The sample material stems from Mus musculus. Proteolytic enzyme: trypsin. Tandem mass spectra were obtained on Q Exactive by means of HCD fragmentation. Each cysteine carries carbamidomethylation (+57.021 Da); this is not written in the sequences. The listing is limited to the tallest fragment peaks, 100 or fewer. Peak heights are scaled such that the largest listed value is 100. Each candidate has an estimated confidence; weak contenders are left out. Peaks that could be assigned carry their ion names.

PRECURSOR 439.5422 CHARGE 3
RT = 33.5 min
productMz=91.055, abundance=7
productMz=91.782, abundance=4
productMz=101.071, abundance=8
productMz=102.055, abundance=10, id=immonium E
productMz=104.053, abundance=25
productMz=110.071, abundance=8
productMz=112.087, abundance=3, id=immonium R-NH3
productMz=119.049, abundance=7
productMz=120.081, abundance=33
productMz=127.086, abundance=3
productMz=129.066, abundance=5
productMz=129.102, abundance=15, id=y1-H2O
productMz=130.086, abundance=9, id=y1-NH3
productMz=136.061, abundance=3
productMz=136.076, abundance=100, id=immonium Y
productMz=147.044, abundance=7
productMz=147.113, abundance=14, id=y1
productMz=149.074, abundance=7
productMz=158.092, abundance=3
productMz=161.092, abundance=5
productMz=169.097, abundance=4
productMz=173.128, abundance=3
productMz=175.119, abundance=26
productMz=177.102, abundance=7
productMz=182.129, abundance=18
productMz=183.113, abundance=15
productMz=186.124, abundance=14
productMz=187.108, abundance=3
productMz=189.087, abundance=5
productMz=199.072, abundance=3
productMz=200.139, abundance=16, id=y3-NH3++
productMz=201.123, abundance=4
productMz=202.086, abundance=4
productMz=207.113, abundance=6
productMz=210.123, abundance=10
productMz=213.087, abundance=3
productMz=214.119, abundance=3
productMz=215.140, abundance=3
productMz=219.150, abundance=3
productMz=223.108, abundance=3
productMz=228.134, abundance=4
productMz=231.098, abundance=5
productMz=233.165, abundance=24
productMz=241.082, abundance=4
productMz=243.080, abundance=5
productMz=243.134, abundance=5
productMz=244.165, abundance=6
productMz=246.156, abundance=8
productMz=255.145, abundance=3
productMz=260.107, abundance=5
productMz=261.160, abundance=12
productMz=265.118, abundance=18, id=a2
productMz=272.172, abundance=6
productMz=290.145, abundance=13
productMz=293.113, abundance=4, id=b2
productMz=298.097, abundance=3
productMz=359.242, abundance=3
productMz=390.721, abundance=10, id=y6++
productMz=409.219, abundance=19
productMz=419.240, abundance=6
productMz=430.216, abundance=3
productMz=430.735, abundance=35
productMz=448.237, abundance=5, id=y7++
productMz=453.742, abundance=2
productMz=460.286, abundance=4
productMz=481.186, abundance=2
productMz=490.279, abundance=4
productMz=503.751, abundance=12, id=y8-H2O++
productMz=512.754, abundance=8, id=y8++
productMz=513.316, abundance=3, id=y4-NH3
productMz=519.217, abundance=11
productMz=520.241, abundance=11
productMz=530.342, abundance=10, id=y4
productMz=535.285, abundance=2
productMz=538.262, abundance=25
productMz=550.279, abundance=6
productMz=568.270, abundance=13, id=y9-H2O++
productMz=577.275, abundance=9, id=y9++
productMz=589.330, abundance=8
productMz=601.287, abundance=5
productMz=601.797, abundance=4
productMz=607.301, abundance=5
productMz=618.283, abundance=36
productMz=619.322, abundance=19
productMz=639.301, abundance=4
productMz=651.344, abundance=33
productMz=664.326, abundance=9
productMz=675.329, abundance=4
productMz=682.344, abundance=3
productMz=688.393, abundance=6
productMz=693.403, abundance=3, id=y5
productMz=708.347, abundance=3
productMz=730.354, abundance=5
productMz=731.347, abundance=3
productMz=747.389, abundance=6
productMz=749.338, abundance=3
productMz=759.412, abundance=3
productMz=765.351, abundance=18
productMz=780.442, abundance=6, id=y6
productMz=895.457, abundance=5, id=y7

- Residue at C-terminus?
  K, that is, lysine.

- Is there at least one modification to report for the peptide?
  No modification to report.

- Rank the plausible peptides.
  YEEDSYNRLK [almost certain, 99%]
Likely also present: TSVETALR, charge 2, m/z 438.74; its peaks: y1 (175.12), b2 (189.09), y3 (359.24), y4 (460.29), y5 (589.33), y6 (688.39)